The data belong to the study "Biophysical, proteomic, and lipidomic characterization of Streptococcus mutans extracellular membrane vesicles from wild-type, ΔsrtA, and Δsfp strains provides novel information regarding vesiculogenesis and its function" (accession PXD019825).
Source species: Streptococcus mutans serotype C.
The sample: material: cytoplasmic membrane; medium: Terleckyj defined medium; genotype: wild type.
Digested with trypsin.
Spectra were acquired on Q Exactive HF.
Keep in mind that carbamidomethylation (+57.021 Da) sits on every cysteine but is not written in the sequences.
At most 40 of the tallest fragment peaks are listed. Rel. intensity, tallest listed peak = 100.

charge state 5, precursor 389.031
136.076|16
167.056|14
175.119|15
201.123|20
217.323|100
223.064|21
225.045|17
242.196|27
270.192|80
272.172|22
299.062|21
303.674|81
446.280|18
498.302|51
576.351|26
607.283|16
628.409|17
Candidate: RLLDIKPSSNLQGMIKK, probability 60%
Measured neutral mass: 1940.119 Da
Fragment matches: {"b2": 270.192, "b4": 498.302, "a2": 242.196, "y5": 576.351}